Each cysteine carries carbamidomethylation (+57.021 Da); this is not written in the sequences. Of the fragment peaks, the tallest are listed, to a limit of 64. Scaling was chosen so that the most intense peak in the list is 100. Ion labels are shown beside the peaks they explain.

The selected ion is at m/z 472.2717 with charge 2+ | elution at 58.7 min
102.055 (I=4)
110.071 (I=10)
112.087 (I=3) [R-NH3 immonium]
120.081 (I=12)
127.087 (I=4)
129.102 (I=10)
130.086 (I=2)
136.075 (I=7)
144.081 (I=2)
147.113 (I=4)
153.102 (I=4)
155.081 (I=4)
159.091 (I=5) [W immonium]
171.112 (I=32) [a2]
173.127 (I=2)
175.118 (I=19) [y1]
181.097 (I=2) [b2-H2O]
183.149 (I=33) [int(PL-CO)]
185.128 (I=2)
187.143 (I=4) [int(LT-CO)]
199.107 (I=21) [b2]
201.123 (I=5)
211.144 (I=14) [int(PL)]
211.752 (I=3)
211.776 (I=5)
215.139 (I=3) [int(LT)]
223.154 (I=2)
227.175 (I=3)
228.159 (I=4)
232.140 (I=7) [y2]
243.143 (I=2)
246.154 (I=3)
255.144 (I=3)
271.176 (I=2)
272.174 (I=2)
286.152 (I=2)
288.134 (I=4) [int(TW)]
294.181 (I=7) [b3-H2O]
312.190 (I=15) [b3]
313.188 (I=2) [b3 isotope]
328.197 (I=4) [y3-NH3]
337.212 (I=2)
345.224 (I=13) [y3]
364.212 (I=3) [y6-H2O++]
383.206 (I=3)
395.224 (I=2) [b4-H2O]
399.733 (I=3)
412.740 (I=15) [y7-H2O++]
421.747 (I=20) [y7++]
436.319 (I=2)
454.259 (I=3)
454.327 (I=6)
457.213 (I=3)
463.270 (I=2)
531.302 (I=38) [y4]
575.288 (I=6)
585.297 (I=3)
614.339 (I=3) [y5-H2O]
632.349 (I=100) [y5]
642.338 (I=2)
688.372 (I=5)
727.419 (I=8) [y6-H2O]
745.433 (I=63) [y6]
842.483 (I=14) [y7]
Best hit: TPLTWLGR (prob. 0.99)
Modifications: none
Molecular formula: C44H70N12O11
Theoretical neutral mass: 942.5287 Da
Explained intensity: 76%
Bonds covered: 7 of 7

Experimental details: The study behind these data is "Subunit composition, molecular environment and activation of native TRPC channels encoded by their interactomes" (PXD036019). Species listed for the study: Mus musculus and Rattus norvegicus. Experimental condition: material: brain plasma membrane-enriched fraction; genotype: TRPC1 knockout; treatment: affinity purification with anti-TRPC1 antibodies (1A+1B); extract: solubilised in ComplexioLyte CL-91. For digestion, trypsin was used.